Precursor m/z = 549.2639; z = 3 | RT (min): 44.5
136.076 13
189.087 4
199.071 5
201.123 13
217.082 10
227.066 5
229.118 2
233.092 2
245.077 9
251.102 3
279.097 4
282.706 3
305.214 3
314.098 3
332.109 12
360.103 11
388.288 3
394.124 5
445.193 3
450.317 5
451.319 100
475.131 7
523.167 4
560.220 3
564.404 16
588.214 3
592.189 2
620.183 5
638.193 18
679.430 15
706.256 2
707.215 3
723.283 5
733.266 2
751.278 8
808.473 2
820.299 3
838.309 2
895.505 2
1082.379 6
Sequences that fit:
  YDDEDISEDIK[TMTpro] (confidence 99%)
Formula: C64[13C]7H109N13[15N]2O29
Monoisotopic mass: 1644.7691 Da
Mass error: +0.5 ppm
Matched intensity: 93%
Cleavages seen: 9 of 10
Protein: V-type proton ATPase subunit H (Atp6v1h, Q8BVE3)
Organism: Mus musculus
Neutral mass: 1644.770 Da
Residues the ladder does not order: Y1-D2
Matched peaks:
136.076 13 Y immonium
189.087 4 internal SE-CO
199.071 5 internal SE-H2O
201.123 13 internal IS
217.082 10 internal SE
227.066 5 internal DE-H2O
229.118 2 internal DI
233.092 2 ?
245.077 9 internal DE
251.102 3 a2
279.097 4 b2
282.706 3 y2++
305.214 3 whole tag
314.098 3 internal SED-H2O
332.109 12 internal SED
360.103 11 internal DDE
388.288 3 ?
394.124 5 b3
445.193 3 internal EDIS
450.317 5 ?
451.319 100 y1
475.131 7 internal DDED
523.167 4 b4
560.220 3 ?
564.404 16 y2
588.214 3 ?
592.189 2 ?
620.183 5 b5-H2O
638.193 18 b5
679.430 15 y3
706.256 2 ?
707.215 3 ?
723.283 5 a6
733.266 2 b6-H2O
751.278 8 b6
808.473 2 y4
820.299 3 b7-H2O
838.309 2 b7
895.505 2 y5
1082.379 6 b9

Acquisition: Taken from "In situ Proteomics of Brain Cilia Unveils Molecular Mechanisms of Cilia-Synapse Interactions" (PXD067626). The sample comes from Mus musculus. Sample details: extract: streptavidin-enriched biotinylated proteins; fraction: fraction 1. Enzymatic digestion was performed using trypsin. Which fragmentation method? HCD.